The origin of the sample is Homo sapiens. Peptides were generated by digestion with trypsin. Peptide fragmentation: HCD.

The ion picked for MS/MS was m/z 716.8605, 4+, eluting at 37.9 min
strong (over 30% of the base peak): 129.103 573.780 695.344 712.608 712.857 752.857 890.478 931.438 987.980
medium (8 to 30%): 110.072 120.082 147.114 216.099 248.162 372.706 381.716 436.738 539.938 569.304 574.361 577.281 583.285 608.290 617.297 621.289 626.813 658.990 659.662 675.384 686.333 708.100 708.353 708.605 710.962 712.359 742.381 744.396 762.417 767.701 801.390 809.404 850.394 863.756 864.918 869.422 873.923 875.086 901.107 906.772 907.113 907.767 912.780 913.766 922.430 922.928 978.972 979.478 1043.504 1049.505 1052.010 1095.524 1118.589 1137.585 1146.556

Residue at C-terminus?
The residue is lysine (K).

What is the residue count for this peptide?
Length: 24 residues.

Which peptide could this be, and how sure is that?
KLGFTQSQIDEIDHDYERDGLKEK
Reliability: 0.99

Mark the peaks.
| m/z | ion |
|---|---|
| 147.114 | y1 |
| 574.361 | y5 |
| 1137.585 | y9 |
| 569.304 | y9(2+) |
| 626.813 | y10(2+) |
| 695.344 | y11(2+) |
| 752.857 | y12(2+) |
| 809.404 | y13(2+) |
| 539.938 | y13(3+) |
| 873.923 | y14(2+) |
| 931.438 | y15(2+) |
| 621.289 | y15(3+) |
| 987.980 | y16(2+) |
| 658.990 | y16(3+) |
| 1052.010 | y17(2+) |
| 1095.524 | y18(2+) |
| 875.086 | y22(3+) |
| 912.780 | y23(3+) |
| 675.384 | b6 |
| 762.417 | b7 |
| 381.716 | b7(2+) |
| 890.478 | b8 |
| 1118.589 | b10 |
| 863.756 | b22(3+) |
| 906.772 | b23(3+) |
| 129.103 | y1-18 |
| 686.333 | y11-18(2+) |
| 864.918 | y14-18(2+) |
| 922.430 | y15-18(2+) |
| 922.928 | y15-17(2+) |
| 978.972 | y16-18(2+) |
| 1043.504 | y17-17(2+) |
| 372.706 | b7-18(2+) |
| 436.738 | b8-18(2+) |
| 712.359 | precursor-18(4+) |
| 712.608 | precursor-17(4+) |
| 216.099 | QS internal |
| 110.072 | imm(H) |
| 120.082 | imm(F) |
| 712.857 | precursor-17(4+)+i |
| 907.113 | b23(3+)+i |
| 979.478 | y16-18(2+)+i |

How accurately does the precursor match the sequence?
The expected m/z is 716.8570, making the error +4.9 ppm.